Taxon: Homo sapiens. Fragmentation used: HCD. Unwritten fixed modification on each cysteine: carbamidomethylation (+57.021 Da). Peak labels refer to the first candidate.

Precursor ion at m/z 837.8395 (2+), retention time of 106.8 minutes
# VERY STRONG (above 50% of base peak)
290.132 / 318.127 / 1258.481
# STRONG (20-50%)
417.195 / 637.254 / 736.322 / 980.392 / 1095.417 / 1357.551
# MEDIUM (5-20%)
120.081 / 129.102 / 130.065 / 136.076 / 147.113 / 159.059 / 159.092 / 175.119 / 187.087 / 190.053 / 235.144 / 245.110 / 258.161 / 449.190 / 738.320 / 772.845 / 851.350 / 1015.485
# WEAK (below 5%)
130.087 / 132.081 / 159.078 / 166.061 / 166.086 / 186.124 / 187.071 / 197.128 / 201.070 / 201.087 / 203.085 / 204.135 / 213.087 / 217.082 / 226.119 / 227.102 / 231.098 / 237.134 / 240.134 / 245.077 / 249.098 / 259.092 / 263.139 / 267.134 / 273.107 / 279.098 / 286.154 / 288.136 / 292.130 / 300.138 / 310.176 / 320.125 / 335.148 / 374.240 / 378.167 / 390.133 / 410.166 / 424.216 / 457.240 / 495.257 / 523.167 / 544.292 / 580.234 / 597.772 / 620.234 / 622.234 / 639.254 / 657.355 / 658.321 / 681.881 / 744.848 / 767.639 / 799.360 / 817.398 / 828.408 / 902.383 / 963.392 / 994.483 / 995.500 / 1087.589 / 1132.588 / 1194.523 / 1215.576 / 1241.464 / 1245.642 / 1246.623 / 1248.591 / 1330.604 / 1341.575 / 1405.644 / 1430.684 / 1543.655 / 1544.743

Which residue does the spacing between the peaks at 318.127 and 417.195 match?
That is a gap of 99.068, so it matches valine (V) (residue mass 99.068).

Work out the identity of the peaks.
[(136.076, "immonium Y"), (159.092, "immonium W"), (175.119, "y1+"), (217.082, "internal DE-CO"), (235.144, "internal VY-CO"), (245.077, "internal DE"), (258.161, "internal WV-CO"), (263.139, "internal VY"), (279.098, "internal YD"), (286.154, "internal WV"), (288.136, "internal VGM"), (290.132, "a2+"), (318.127, "b2+"), (335.148, "y2+"), (378.167, "internal VYD"), (417.195, "b3+"), (449.190, "y3+"), (523.167, "internal YDED"), (580.234, "y4+"), (637.254, "y5+"), (736.322, "y6+"), (851.350, "y7+"), (980.392, "y8+"), (1095.417, "y9+"), (1241.464, "y10-NH3+"), (1258.481, "y10+"), (1357.551, "y11+")]

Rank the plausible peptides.
* MWVYDEDVGMNCR: 0.99

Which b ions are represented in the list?
b2 and b3.